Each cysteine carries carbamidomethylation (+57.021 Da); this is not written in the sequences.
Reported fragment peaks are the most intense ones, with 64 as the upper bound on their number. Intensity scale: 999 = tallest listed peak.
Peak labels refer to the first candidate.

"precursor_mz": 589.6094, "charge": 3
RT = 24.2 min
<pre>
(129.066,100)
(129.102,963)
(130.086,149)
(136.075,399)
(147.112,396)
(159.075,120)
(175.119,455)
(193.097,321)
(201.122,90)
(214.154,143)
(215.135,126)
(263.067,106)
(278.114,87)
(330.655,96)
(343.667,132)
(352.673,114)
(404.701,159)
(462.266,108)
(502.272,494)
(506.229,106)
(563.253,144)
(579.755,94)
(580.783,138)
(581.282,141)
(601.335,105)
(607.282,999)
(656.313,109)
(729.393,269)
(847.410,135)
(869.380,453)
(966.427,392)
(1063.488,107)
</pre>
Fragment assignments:
- 147.112: y1
- 869.380: y7
- 966.427: y8
- 1063.488: y9
- 580.783: y10++
- 506.229: b4
- 607.282: b5
- 352.673: b6++
- 129.102: y1-H2O
- 130.086: y1-NH3
- 343.667: b6-H2O++
- 563.253: b10-NH3++
- 581.282: y10++ isotope
ID: RSFDTPPPPM(ox)EPDHK
Posterior probability: 90%
Mods: oxidation on M10
Precursor error: -1.7 ppm
Bonds covered: 6 of 14
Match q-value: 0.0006
From protein: Phosphoglycerate mutase (A0A7M7G4Q8)
Species: Nasonia vitripennis
Measured neutral mass: 1765.806 Da

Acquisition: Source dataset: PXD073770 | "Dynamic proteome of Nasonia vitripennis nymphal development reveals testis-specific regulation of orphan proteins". The sample was obtained from Nasonia vitripennis. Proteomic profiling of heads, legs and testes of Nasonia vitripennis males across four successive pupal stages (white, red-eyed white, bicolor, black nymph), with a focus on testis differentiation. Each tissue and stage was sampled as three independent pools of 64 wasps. Proteins were proteolysed with trypsin. Mass spectrometer used: Q Exactive HF.